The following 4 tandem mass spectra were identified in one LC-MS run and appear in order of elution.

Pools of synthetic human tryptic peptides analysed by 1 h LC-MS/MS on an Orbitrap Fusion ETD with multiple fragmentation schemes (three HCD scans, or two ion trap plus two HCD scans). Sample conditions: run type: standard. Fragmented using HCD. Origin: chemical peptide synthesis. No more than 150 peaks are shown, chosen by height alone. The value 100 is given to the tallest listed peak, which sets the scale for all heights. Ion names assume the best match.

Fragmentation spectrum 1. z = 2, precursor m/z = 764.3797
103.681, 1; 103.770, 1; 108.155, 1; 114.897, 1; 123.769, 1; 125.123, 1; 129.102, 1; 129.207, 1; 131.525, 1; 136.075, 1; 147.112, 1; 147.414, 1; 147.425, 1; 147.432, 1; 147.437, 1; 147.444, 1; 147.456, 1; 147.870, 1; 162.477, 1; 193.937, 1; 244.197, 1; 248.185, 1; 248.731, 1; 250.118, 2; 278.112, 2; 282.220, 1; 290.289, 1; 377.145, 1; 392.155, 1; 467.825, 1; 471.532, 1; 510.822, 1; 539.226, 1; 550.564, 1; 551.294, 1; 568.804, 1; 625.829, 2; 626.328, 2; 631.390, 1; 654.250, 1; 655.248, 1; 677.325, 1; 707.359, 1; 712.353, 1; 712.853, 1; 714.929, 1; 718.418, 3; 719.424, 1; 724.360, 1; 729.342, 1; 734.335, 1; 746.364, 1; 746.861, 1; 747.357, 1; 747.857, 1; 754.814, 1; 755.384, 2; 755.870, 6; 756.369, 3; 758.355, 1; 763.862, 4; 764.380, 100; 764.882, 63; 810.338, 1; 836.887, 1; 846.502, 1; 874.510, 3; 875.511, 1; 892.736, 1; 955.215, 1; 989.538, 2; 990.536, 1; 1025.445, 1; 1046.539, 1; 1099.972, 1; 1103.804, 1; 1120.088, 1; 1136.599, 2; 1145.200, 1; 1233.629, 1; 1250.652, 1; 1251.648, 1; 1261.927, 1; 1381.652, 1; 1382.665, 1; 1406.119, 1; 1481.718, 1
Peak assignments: 147.11 y1 +K, 631.39 y5, 718.42 y6 +S, 874.51 y8 +GV, 989.54 y9 +D, 1136.60 y10 +F, 568.80 y10 2+, 1250.65 y11 +N, 625.83 y11 2+, 707.36 y12 2+ +Y, 278.11 b2 +NY, 392.16 b3 +N, 539.23 b4 +F, 654.25 b5 +D, 810.34 b7 +GV, 1381.65 b12, 129.10 y1-H2O, 1233.63 y11-NH3, 250.12 a2, 755.38 precursor-H2O 2+, 755.87 precursor-NH3 2+, 764.38 precursor 2+, 377.15 int. NFD, 136.08 immonium Y, 626.33 y11 2+ isotope, 655.25 b5 isotope, 719.42 y6 isotope, 756.37 precursor-NH3 2+ isotope, 764.88 precursor 2+ isotope, 875.51 y8 isotope, 990.54 y9 isotope, 1251.65 y11 isotope, 1382.67 b12 isotope
Peptide call: NYNFDGVSTNRLK [0.99]
Bonds covered: 8 of 12

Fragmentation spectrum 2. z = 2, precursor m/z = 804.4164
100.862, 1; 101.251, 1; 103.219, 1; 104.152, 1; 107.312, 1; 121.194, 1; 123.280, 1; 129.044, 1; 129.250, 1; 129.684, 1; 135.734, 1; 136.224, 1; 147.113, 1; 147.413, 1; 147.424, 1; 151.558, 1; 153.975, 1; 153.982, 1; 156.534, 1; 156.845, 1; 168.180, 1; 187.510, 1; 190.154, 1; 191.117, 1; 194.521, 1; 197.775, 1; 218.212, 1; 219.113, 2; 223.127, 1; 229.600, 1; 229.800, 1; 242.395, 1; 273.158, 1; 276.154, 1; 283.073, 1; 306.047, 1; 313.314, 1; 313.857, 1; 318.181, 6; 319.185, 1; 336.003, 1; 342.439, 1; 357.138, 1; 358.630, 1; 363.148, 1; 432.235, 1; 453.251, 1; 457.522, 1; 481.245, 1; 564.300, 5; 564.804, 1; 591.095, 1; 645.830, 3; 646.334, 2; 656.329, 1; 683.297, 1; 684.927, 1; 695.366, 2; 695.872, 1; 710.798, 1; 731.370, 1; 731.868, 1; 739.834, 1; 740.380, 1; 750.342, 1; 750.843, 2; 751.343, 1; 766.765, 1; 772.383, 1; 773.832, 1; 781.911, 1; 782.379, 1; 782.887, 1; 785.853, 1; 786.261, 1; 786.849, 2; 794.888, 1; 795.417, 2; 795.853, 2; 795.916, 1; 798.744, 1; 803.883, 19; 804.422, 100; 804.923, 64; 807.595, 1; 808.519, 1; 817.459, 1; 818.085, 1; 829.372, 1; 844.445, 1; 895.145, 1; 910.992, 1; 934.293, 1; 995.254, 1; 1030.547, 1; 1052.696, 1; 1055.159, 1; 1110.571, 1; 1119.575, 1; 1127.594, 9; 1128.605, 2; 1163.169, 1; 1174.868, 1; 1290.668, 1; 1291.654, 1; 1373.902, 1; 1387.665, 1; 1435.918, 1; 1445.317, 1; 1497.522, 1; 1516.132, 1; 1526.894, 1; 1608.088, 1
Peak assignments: 147.11 y1 +K, 276.15 y2 +E, 844.45 y6, 1030.55 y8 +SV, 1127.59 y9 +P, 564.30 y9 2+, 1290.67 y10 +Y, 645.83 y10 2+, 695.37 y11 2+ +V, 219.11 b2 +AF, 318.18 b3 +V, 481.25 b4 +Y, 731.37 b12 2+, 1110.57 y9-NH3, 191.12 a2, 453.25 a4, 795.42 precursor-H2O 2+, 804.42 precursor 2+, 432.24 int. FQR, 319.19 b3 isotope, 564.80 y9 2+ isotope, 646.33 y10 2+ isotope, 695.87 y11 2+ isotope, 731.87 b12 2+ isotope, 795.92 precursor-H2O 2+ isotope, 804.92 precursor 2+ isotope, 1128.61 y9 isotope
Peptide call: AFVYPSVFQRHEK [0.99]
Bonds covered: 7 of 12

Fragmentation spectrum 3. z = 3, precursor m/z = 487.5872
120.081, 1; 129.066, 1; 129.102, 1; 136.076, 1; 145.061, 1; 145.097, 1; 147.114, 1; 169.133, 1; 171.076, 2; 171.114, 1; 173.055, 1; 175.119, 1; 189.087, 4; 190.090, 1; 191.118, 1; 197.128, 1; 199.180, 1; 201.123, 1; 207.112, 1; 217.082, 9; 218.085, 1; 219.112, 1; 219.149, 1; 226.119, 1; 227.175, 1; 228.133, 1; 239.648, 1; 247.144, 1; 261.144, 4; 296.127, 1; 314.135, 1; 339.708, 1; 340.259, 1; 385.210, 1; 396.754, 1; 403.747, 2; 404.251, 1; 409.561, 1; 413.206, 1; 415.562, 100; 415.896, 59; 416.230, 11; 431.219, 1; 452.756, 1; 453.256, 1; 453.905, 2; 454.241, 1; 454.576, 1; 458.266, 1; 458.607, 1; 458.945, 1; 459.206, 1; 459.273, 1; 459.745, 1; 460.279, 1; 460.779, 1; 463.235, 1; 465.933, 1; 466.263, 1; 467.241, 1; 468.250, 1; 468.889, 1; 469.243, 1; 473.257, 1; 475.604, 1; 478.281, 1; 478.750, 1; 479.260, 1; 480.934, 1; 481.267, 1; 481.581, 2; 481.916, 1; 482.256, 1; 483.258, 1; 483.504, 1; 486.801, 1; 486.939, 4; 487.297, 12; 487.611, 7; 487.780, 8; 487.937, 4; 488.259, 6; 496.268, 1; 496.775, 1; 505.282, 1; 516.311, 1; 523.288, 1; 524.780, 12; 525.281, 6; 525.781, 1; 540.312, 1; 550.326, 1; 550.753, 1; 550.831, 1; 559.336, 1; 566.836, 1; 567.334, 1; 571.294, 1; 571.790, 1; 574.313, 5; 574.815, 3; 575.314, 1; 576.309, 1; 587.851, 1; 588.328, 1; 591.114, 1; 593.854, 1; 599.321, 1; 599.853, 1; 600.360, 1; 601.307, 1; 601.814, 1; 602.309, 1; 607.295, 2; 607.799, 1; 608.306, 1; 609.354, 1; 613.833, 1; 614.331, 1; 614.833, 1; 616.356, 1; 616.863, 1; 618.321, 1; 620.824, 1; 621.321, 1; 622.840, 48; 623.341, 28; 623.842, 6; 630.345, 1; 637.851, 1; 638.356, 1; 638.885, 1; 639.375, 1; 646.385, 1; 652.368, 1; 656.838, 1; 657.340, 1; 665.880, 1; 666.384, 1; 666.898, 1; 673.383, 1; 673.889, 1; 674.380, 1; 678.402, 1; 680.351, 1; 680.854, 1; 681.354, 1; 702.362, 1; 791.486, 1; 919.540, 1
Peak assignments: 175.12 y1 +R, 239.65 y3 2+ +FR, 452.76 y7 2+, 496.27 y8 2+ +S, 524.78 y9 2+ +G, 574.31 y10 2+ +V, 622.84 y11 2+ +P, 415.56 y11 3+, 680.35 y12 2+ +D, 453.91 y12 3+, 217.08 b2 +TD, 314.14 b3 +P, 413.21 b4 +V, 460.28 y3-H2O, 613.83 y11-H2O 2+, 614.33 y11-NH3 2+, 296.13 b3-H2O, 189.09 a2, 385.21 a4, 481.58 precursor-H2O 3+, 120.08 immonium F, 190.09 a2 isotope, 218.09 b2 isotope, 415.90 y11 3+ isotope, 416.23 y11 3+ 2nd isotope, 453.26 y7 2+ isotope, 454.24 y12 3+ isotope, 454.58 y12 3+ 2nd isotope, 481.92 precursor-H2O 3+ isotope, 525.28 y9 2+ isotope, 525.78 y9 2+ 2nd isotope, 574.82 y10 2+ isotope, 575.31 y10 2+ 2nd isotope, 614.83 y11-NH3 2+ isotope, 623.34 y11 2+ isotope, 623.84 y11 2+ 2nd isotope, 680.85 y12 2+ isotope, 681.35 y12 2+ 2nd isotope
Peptide call: TDPVGSPLSEFRR [0.90]
Bonds covered: 8 of 12

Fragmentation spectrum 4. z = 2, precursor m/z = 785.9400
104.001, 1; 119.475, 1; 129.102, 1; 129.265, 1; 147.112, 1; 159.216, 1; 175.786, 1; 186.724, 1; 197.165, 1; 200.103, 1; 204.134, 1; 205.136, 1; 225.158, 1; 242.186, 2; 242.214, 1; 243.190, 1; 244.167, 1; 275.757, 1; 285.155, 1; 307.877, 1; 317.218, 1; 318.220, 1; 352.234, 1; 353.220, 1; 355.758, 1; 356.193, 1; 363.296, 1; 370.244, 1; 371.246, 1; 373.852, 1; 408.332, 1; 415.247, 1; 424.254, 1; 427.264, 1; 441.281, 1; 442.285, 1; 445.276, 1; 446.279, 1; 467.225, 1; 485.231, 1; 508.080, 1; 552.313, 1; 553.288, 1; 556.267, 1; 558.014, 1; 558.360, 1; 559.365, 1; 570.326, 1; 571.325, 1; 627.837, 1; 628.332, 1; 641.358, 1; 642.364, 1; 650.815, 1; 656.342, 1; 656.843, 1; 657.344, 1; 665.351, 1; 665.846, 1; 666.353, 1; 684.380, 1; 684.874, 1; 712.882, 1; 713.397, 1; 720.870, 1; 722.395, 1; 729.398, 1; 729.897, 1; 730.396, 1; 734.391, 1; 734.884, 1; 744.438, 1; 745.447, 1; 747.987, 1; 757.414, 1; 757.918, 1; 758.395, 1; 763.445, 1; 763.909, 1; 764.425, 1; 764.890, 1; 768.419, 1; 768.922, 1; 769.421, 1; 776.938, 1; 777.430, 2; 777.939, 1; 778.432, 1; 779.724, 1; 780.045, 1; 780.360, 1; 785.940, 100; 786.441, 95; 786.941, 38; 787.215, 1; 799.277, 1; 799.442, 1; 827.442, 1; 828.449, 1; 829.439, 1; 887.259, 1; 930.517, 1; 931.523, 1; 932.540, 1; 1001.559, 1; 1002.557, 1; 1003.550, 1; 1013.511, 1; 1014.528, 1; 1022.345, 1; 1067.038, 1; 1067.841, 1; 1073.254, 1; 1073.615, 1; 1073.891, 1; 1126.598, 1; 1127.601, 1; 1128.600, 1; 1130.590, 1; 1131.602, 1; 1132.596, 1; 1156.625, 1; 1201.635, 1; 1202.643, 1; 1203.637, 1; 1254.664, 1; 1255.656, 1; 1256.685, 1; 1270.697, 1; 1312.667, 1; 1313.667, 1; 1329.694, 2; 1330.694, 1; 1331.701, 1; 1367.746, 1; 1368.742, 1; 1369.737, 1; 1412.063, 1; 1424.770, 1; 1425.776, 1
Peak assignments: 147.11 y1 +K, 204.13 y2 +G, 317.22 y3 +L, 445.28 y4 +Q, 558.36 y5 +L, 744.44 y6 +W, 930.52 y7 +W, 1001.56 y8 +A, 1130.59 y9 +E, 1201.64 y10 +A, 1329.69 y11 +Q, 665.35 y11 2+, 729.40 y12 2+ +K, 242.19 b2 +LK, 370.24 b3 +Q, 441.28 b4 +A, 570.33 b5 +E, 641.36 b6 +A, 827.44 b7 +W, 1013.51 b8 +W, 1126.60 b9 +L, 1254.66 b10 +Q, 627.84 b10 2+, 1367.75 b11 +L, 684.38 b11 2+, 1424.77 b12 +G, 712.88 b12 2+, 129.10 y1-H2O, 427.26 y4-H2O, 1312.67 y11-NH3, 656.34 y11-H2O 2+, 225.16 b2-NH3, 352.23 b3-H2O, 353.22 b3-NH3, 424.25 b4-NH3, 552.31 b5-H2O, 799.44 a7, 776.94 precursor-H2O 2+, 777.43 precursor-NH3 2+, 785.94 precursor 2+, 200.10 int. QA, 205.14 y2 isotope, 243.19 b2 isotope, 318.22 y3 isotope, 371.25 b3 isotope, 442.29 b4 isotope, 446.28 y4 isotope, 559.37 y5 isotope, 571.33 b5 isotope, 642.36 b6 isotope, 656.84 y11-H2O 2+ isotope, 657.34 y11-H2O 2+ 2nd isotope, 729.90 y12 2+ isotope, 730.40 y12 2+ 2nd isotope, 745.45 y6 isotope, 777.94 precursor-NH3 2+ isotope, 786.44 precursor 2+ isotope, 786.94 precursor 2+ 2nd isotope, 828.45 b7 isotope, 931.52 y7 isotope, 1002.56 y8 isotope, 1127.60 b9 isotope, 1128.60 b9 2nd isotope, 1131.60 y9 isotope, 1132.60 y9 2nd isotope, 1202.64 y10 isotope, 1203.64 y10 2nd isotope, 1313.67 y11-NH3 isotope, 1330.69 y11 isotope, 1331.70 y11 2nd isotope, 1368.74 b11 isotope, 1369.74 b11 2nd isotope, 1425.78 b12 isotope
Peptide call: LKQAEAWWLQLGK [0.99]
Bonds covered: 12 of 12